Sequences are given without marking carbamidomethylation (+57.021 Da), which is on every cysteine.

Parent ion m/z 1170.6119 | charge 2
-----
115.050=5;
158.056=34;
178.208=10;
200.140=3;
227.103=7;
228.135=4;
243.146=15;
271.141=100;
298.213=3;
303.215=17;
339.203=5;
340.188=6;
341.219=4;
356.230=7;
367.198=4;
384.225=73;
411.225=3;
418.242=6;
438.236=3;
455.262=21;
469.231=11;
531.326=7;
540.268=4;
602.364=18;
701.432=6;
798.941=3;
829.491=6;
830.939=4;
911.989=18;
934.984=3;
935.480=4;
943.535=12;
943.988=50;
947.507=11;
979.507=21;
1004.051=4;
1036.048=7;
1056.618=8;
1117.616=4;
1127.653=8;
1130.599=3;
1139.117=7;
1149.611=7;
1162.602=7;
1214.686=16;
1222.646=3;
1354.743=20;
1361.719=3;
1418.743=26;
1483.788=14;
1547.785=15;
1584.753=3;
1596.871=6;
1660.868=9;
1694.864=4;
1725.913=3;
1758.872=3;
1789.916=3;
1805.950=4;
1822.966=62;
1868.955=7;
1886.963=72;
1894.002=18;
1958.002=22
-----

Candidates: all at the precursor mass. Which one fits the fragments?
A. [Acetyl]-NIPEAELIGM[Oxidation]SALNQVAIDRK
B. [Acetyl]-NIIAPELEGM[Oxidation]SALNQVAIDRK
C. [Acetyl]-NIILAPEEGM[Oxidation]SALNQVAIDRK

B, which is [Acetyl]-NIIAPELEGM[Oxidation]SALNQVAIDRK. Matched b and y ions: 15 for A, 21 for B and 16 for C.

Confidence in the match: 99%
Marked peaks: [(298.213, "internal-IIA"), (303.215, "y(2)"), (340.188, "internal-PEL"), (411.225, "internal-IAPE"), (418.242, "y(3)"), (455.262, "internal-LNQV"), (469.231, "internal-PELE"), (531.326, "y(4)"), (602.364, "y(5)"), (701.432, "y(6)"), (798.941, "y(15)-CH4SO++"), (829.491, "y(7)"), (830.939, "y(15)++"), (911.989, "y(17)-CH4SO++"), (934.984, "y(17)-H2O++"), (935.480, "y(17)-NH3++"), (943.535, "y(8)"), (943.988, "y(17)++"), (979.507, "b(9)"), (1004.051, "y(19)-CH4SO++"), (1036.048, "y(19)++"), (1056.618, "y(9)"), (1127.653, "y(10)"), (1214.686, "y(11)"), (1354.743, "y(13)-CH4SO"), (1361.719, "y(12)"), (1418.743, "y(13)"), (1483.788, "y(14)-CH4SO"), (1547.785, "y(14)"), (1596.871, "y(15)-CH4SO"), (1660.868, "y(15)"), (1725.913, "y(16)-CH4SO"), (1789.916, "y(16)"), (1822.966, "y(17)-CH4SO"), (1868.955, "y(17)-H2O"), (1886.963, "y(17)"), (1894.002, "y(18)-CH4SO"), (1958.002, "y(18)")]